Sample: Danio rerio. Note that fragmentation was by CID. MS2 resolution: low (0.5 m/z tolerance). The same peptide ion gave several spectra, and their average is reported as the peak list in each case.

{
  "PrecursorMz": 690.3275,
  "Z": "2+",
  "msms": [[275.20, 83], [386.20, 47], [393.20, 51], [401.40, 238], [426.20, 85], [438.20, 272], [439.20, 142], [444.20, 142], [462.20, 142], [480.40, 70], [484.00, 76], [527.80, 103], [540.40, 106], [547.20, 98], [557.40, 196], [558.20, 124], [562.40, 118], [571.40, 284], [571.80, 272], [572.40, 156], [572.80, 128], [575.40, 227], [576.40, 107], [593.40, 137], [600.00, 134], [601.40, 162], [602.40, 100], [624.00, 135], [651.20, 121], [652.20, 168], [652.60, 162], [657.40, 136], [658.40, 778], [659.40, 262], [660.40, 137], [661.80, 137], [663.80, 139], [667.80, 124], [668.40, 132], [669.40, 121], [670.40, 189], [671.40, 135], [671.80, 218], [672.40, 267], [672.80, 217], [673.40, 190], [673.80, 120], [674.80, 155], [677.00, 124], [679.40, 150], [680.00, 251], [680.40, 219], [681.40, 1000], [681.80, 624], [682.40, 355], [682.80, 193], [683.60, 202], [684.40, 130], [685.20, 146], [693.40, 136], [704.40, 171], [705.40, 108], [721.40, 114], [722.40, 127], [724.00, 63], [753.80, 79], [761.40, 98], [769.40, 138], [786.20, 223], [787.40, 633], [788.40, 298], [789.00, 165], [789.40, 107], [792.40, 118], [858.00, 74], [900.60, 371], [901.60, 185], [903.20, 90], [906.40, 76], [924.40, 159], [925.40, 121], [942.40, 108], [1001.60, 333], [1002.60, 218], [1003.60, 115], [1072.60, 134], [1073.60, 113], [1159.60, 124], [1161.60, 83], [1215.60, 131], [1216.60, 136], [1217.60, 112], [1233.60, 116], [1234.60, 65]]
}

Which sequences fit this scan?
YGSATLEGYYQK (0.99)

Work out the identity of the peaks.
275.20  y(2)
438.20  y(3)
462.20  b(5)-H2O
480.40  b(5)
593.40  b(6)
601.40  y(4)
658.40  y(5)
659.40  y(5) iso1
681.40  p-H2O^2
704.40  b(7)-H2O
722.40  b(7)
761.40  b(8)-H2O
769.40  y(6)-H2O
787.40  y(6)
788.40  y(6) iso1
900.60  y(7)
901.60  y(7) iso1
942.40  b(9)
1001.60  y(8)
1002.60  y(8) iso1
1072.60  y(9)
1073.60  y(9) iso1
1159.60  y(10)
1215.60  b(11)-H2O
1216.60  y(11) or b(11)-NH3
1233.60  b(11)
1234.60  b(11) iso1

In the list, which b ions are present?
b5, b6, b7, b9 and b11.

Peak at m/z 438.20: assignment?
Peak m/z 438.20 -> y(3): the last 3 residues (YQK), charge 1+.

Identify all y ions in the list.
y2, y3, y4, y5, y6, y7, y8, y9 and y10.

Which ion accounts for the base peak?
m/z 681.40 is assigned as p-H2O^2, that is, the whole peptide after loss of water.